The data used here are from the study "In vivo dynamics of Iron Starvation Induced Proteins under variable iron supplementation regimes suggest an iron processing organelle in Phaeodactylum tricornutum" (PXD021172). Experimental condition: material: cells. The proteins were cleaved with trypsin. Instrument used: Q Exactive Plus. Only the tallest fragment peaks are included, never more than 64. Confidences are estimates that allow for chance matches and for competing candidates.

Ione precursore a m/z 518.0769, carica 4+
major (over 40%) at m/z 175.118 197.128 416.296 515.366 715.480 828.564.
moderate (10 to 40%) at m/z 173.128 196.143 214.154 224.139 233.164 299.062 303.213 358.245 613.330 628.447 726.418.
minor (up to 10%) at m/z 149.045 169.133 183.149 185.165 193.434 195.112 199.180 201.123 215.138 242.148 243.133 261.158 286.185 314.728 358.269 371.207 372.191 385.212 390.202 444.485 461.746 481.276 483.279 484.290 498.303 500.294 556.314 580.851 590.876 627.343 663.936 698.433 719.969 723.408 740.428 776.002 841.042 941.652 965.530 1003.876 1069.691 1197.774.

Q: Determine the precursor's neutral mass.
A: 2068.278 Da = 4 × (m/z − 1.00728).

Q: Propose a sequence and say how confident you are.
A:
  QIFLEIKQQIISLVLKR 99%

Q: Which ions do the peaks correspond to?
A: y6 at 715.480 | y7 at 828.564 | y4 at 515.366 | y3 at 416.296 | y1 at 175.118 | internal IF-CO at 233.164 | b5-H2O at 613.330 | a2 at 214.154 | y5 at 628.447 | b6-H2O at 726.418 | b2-H2O at 224.139 | y6++ at 358.245 | y2 at 303.213 | internal IS-CO at 173.128 | internal IF at 261.158 | internal IKQQ at 498.303 | internal LE at 243.133 | b3-H2O at 371.207 | internal IS at 201.123 | y9 at 1069.691 | internal LE-CO at 215.138 | y10-NH3++ at 590.876 | y2-NH3 at 286.185 | b4-H2O at 484.290 | y10 at 1197.774 | y12++ at 719.969 | y5++ at 314.728 | y8 at 941.652 | b2 at 242.148 | b9-NH3++ at 556.314 | y14++ at 841.042 | b3-NH3 at 372.191 | internal FLE at 390.202

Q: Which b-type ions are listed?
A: b2.

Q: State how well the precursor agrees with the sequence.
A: Compared with the calculated m/z (518.0766), the error amounts to +0.6 ppm.

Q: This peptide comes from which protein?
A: ATP synthase subunit b, chloroplastic (atpF, A0T0E9), residues 132 to 148.